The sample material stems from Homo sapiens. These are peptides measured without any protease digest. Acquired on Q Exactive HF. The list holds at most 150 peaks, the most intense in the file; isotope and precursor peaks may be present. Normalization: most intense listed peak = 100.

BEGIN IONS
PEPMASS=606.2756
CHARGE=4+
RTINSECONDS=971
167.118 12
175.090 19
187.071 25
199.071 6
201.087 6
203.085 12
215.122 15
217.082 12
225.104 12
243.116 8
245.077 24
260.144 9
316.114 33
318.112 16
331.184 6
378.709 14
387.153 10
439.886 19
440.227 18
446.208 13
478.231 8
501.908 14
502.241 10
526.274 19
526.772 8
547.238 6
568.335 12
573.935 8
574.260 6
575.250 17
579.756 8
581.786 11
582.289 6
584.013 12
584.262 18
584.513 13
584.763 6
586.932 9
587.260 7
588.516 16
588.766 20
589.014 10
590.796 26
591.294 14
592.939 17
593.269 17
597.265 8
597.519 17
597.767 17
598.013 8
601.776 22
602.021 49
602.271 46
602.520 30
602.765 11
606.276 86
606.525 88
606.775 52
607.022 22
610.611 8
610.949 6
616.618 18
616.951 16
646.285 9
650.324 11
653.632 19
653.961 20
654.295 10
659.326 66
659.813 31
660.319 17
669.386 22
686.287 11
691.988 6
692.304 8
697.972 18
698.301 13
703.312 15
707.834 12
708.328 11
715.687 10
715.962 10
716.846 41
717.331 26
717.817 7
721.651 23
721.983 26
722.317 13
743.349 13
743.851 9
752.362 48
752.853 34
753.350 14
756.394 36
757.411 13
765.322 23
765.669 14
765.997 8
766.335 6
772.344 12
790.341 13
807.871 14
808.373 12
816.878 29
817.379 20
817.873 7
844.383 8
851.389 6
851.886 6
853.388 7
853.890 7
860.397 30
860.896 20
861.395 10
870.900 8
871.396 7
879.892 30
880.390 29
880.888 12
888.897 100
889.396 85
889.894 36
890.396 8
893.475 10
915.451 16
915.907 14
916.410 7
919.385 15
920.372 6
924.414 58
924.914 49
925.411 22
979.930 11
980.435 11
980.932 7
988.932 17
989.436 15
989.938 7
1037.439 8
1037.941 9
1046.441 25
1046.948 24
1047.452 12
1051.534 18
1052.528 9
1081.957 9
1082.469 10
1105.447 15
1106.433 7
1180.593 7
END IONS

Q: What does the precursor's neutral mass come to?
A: Multiplying (m/z − 1.00728) by 4 gives a neutral mass of 2421.073 Da.

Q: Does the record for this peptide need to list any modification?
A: No reportable modification.

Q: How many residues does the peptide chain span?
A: 23 residues long.

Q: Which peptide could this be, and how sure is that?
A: KMADEAGSEADHEGTHSTKRGHA, 99%

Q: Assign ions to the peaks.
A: 175.090 is internal-MA-28, 187.071 is internal-AD, 199.071 is internal-SE-18, 201.087 is internal-EA, 203.085 is internal-MA, 217.082 is internal-SE, 243.116 is b2-17, 245.077 is internal-DE, 260.144 is b2, 316.114 is internal-ADE, 318.112 is internal-MAD, 331.184 is b3, 378.709 is y7(2+), 387.153 is b8-17(2+), 439.886 is y12(3+), 446.208 is b4, 478.231 is y13(3+), 501.908 is y14(3+), 502.241 is y14(3+) iso1, 526.274 is y10(2+), 526.772 is y10(2+) iso1, 568.335 is y5, 573.935 is y16(3+), 575.250 is b5, 581.786 is y11-18(2+), 582.289 is y11-18(2+) iso1, 590.796 is y11(2+), 591.294 is y11(2+) iso1, 592.939 is y17(3+), 593.269 is y17(3+) iso1, 601.776 is parent-18(4+), 602.021 is parent-17(4+), 602.271 is parent-17(4+) iso1, 602.520 is parent-17(4+) iso2, 602.765 is parent-17(4+) iso3, 606.276 is parent(4+), 606.525 is parent(4+) iso1, 606.775 is parent(4+) iso2, 607.022 is parent(4+) iso3, 616.618 is y18(3+), 616.951 is y18(3+) iso1, 646.285 is b6, 650.324 is y12-18(2+), 659.326 is y12(2+), 669.386 is y6, 686.287 is b13(2+), 697.972 is y20(3+), 698.301 is y20(3+) iso1, 703.312 is b7, 707.834 is y13-18(2+), 716.846 is y13(2+), 721.651 is y21(3+), 721.983 is y21(3+) iso1, 722.317 is y21(3+) iso2, 743.349 is y14-18(2+), 743.851 is y14-18(2+) iso1, 752.362 is y14(2+), 765.322 is b15(2+), 772.344 is b8-18, 790.341 is b8, 807.871 is y15-18(2+), 808.373 is y15-18(2+) iso1, 816.878 is y15(2+), 817.379 is y15(2+) iso1, 817.873 is y15(2+) iso2, 851.389 is y16-18(2+), 851.886 is y16-18(2+) iso1, 860.397 is y16(2+), 860.896 is y16(2+) iso1, 861.395 is y16(2+) iso2, 879.892 is y17-18(2+), 880.390 is y17-18(2+) iso1, 880.888 is y17-18(2+) iso2, 888.897 is y17(2+), 889.396 is y17(2+) iso1, 889.894 is y17(2+) iso2, 890.396 is y17(2+) iso3, 893.475 is y8, 915.907 is y18-17(2+), 916.410 is y18-17(2+) iso1, 919.385 is b9, 924.414 is y18(2+), 924.914 is y18(2+) iso1, 925.411 is y18(2+) iso2, 979.930 is y19-18(2+), 980.435 is y19-18(2+) iso1, 980.932 is y19-18(2+) iso2, 988.932 is y19(2+), 989.436 is y19(2+) iso1, 989.938 is y19(2+) iso2, 1037.439 is y20-18(2+), 1037.941 is y20-18(2+) iso1, 1046.441 is y20(2+), 1046.948 is y20(2+) iso1, 1047.452 is y20(2+) iso2, 1051.534 is y10, 1052.528 is y10 iso1, 1081.957 is y21(2+), 1105.447 is b11, 1180.593 is y11

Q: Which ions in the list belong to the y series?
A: y5, y6, y7, y8, y10, y11, y12, y13, y14, y15, y16, y17, y18, y19, y20 and y21.

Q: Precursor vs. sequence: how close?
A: Computed m/z 606.2755, giving +0.2 ppm error.

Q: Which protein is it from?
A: Fibrinogen alpha chain (FGA, P02671), residues 602 to 624.